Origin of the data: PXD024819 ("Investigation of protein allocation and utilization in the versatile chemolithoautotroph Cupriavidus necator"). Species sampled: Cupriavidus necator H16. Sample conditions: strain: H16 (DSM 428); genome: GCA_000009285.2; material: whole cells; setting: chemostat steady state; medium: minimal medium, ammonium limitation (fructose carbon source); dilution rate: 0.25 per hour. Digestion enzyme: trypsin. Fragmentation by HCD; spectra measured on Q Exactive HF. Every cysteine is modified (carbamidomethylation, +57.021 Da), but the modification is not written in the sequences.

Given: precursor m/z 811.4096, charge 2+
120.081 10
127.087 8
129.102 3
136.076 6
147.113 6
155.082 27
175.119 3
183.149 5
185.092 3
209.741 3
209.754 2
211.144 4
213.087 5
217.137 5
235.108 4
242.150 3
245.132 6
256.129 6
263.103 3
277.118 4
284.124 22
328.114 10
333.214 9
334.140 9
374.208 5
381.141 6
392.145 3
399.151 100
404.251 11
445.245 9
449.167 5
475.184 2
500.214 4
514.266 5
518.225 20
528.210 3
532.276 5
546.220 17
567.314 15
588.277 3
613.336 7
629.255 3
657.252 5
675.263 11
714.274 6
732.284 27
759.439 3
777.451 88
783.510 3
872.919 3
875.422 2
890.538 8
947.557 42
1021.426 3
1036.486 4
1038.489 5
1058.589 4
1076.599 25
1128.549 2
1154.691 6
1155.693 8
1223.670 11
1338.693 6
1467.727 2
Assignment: [+26.0157]-AGEDFEGIPIYASVK
Chance of being right: 85%
PTMs: an acetaldehyde adduct on the N-terminus
Mass error: +0.7 ppm
Explained intensity: 85%
Order not fixed by the main ion series: A1-G2, P9-I10, S13-V14
Labelled peaks: y1 (147.113), y3 (333.214), y4 (404.251), y5 (567.314), y7 (777.451), y8 (890.538), y9 (947.557), y10 (1076.599), y11 (1223.670), y12 (1338.693), y13 (1467.727), b2 (155.082), b3 (284.124), b4 (399.151), b5 (546.220), b6 (675.263), b7 (732.284), y1-H2O (129.102), y7-H2O (759.439), y10-H2O (1058.589), b4-H2O (381.141), b5-H2O (528.210), b6-H2O (657.252), b7-H2O (714.274), a2 (127.087), a3 (256.129), a5 (518.225), int. IP-CO (183.149), int. IP (211.144), int. YA (235.108), int. DF (263.103), int. FE (277.118), int. FEG (334.140), int. PIY (374.208), int. EDF (392.145), int. PIYA (445.245), int. GEDF (449.167), int. PIYAS (532.276), imm. F (120.081), imm. Y (136.076)